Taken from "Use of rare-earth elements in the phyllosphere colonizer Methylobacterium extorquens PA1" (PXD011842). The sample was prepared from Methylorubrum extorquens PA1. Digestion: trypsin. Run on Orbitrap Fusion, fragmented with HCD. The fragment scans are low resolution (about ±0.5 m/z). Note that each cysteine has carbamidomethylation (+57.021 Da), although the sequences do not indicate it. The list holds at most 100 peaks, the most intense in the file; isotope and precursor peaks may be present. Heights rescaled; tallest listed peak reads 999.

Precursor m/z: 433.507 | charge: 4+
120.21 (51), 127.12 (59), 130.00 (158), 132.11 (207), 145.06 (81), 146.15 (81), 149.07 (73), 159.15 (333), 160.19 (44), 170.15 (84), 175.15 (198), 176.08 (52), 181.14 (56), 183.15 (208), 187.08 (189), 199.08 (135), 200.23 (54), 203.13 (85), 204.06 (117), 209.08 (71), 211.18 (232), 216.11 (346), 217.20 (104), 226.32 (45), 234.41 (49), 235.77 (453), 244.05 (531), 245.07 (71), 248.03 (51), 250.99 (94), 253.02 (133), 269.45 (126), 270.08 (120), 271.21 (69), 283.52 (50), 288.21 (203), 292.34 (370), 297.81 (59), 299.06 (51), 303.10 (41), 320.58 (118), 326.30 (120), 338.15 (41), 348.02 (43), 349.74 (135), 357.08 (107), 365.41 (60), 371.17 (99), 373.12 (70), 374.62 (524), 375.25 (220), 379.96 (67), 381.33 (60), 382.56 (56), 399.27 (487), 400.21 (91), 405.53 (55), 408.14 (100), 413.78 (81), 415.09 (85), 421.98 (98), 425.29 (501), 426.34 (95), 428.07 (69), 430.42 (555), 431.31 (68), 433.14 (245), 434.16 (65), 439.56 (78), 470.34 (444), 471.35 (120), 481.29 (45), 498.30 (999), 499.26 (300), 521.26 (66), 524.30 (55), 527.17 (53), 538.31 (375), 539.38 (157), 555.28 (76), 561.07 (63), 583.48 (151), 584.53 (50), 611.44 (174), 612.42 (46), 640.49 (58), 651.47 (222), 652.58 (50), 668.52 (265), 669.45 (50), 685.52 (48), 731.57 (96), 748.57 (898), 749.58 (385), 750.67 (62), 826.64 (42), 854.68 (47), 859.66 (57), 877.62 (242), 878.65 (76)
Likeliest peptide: LREVLGWEPLIHLR - 0.99
Chemical formula: C81H131N23O19; Matched intensity: 44%; Cleavages seen: 12 of 13; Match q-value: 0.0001; From protein: GDP-mannose 3,5-epimerase (gme, A0A1S1P616); Residues: 289-302; Protein's organism: Methylorubrum extorquens; Observed mass: 1729.999 Da; Order not shown by the fragments: L1-R2
Ions assigned:
159.15,W immonium
175.15,y1+
288.21,y2+
371.17,a3+
374.62,y9+++ or y6++
399.27,b3+
400.21,b3+ 13C
425.29,y3+
426.34,y3+ 13C
481.29,b4-NH3+
498.30,b4+
499.26,b4+ 13C
538.31,y4+
539.38,y4+ 13C
611.44,b5+
612.42,b5+ 13C
651.47,y5+
652.58,y5+ 13C
668.52,b6+
669.45,b6+ 13C
731.57,y12++
748.57,y6+
749.58,y6+ 13C
877.62,y7+
878.65,y7+ 13C